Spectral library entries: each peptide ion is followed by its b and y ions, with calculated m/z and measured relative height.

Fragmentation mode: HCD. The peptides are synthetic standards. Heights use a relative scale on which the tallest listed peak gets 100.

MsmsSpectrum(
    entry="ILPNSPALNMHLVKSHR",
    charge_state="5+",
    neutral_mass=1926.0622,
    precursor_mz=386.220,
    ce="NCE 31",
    ms2={175.1190: (88, "y1"), 200.1086: (7, "y3++"), 227.1754: (36, "b2"), 264.1561: (7, "y4++"), 312.1779: (25, "y2"), 313.6903: (3, "y5++"), 324.2282: (6, "b3"), 370.2323: (11, "y6++"), 399.2099: (69, "y3"), 435.9118: (2, "y11+++"), 438.2711: (3, "b4"), 438.7617: (70, "y7++"), 468.2627: (16, "y12+++"), 504.2820: (27, "y8++"), 525.3031: (4, "b5"), 527.3049: (72, "y4"), 561.3035: (74, "y9++"), 617.8455: (37, "y10++"), 626.3733: (100, "y5"), 653.3641: (39, "y11++"), 693.3930: (6, "b7"), 701.8904: (8, "y12++"), 739.4573: (94, "y6"), 876.5162: (36, "y7"), 1007.5567: (7, "y8"), 1121.5996: (2, "y9")}
)

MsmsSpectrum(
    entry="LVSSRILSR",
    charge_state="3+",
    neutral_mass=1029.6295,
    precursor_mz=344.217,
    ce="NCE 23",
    ms2={175.1190: (1, "y1"), 213.1598: (4, "b2"), 262.1510: (1, "y2"), 272.1661: (1, "b5++"), 300.1918: (1, "b3"), 366.2298: (1, "y6++"), 375.2350: (1, "y3"), 409.7458: (100, "y7++"), 459.2800: (40, "y8++"), 488.3191: (1, "y4")}
)

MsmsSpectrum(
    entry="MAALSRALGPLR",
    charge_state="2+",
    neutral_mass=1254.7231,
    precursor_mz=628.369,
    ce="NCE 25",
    ms2={175.1190: (100, "y1"), 203.0849: (21, "b2"), 274.1220: (37, "b3"), 385.2558: (11, "y3"), 442.2773: (34, "y4"), 555.3613: (14, "y5"), 626.3984: (47, "y6"), 630.3392: (23, "b6"), 814.4604: (67, "b8"), 871.4818: (16, "b9"), 1081.6187: (85, "b11")}
)

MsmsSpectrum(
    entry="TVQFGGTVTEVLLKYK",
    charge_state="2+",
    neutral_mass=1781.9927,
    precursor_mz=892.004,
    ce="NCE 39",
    ms2={147.1128: (79, "y1"), 201.1234: (100, "b2"), 310.1761: (63, "y2"), 329.1819: (55, "b3"), 438.2711: (41, "y3"), 551.3552: (41, "y4"), 664.4392: (30, "y5"), 763.5076: (16, "y6"), 891.4570: (62, "b9"), 993.5979: (29, "y8"), 1307.7570: (39, "y12")}
)

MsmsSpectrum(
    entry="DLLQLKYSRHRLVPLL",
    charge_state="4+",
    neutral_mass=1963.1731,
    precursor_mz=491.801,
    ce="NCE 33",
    ms2={132.1019: (100, "y1"), 229.1183: (48, "b2"), 245.1860: (8, "y2"), 342.2024: (5, "b3"), 342.2387: (6, "y3"), 461.2857: (1, "y11+++"), 470.2609: (3, "b4"), 470.9370: (3, "b11+++"), 498.9804: (4, "y12+++"), 508.6317: (6, "b12+++"), 541.6545: (67, "b13+++"), 541.6666: (67, "y13+++"), 545.8458: (2, "y9++"), 574.0054: (43, "b14+++"), 579.3613: (87, "y14+++"), 583.3450: (3, "b5"), 611.7001: (17, "b15+++"), 617.0560: (4, "y15+++"), 627.3775: (15, "y10++"), 691.4250: (23, "y11++"), 705.9019: (2, "b11++"), 747.9670: (65, "y12++"), 811.9781: (31, "b13++"), 811.9963: (31, "y13++"), 847.5512: (1, "y7"), 868.5383: (1, "y14++")}
)